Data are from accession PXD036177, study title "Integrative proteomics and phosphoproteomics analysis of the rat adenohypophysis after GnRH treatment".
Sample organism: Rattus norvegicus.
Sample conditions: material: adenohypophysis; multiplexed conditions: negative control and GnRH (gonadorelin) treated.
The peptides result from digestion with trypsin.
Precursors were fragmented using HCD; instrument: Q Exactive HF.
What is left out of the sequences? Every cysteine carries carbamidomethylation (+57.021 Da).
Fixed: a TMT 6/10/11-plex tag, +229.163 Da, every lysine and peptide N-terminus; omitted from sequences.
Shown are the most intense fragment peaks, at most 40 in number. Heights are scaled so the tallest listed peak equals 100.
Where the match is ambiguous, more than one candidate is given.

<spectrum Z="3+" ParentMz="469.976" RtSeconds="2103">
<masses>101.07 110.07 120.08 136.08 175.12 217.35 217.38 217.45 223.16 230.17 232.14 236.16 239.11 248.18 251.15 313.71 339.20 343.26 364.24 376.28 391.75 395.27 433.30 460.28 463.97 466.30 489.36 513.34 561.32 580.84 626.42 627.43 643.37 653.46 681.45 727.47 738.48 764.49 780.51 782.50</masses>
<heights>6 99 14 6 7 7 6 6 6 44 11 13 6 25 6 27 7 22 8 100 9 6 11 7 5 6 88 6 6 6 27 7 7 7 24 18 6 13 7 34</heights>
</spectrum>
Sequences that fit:
1. LQPLTHLK [99%]
Chemical formula: C60[13C]8H116N14[15N]2O15
Calculated monoisotopic mass: 1406.9015 Da
Matched intensity: 75%
Backbone bonds with an ion: 5 of 7
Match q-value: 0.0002
Species: Rattus norvegicus
Precursor neutral mass: 1406.906 Da
Identified fragments:
376.28 → y1
489.36 → y2
626.42 → y3
313.71 → y3^2
727.47 → y4
364.24 → y4^2
343.26 → b1
681.45 → b4
782.50 → b5
460.28 → b6^2
764.49 → b5-18
653.46 → a4
463.97 → prec-18^3
223.16 → internal HL-28
239.11 → internal TH
251.15 → internal HL
101.07 → imm. Q
110.07 → imm. H
230.17 → cleaved tag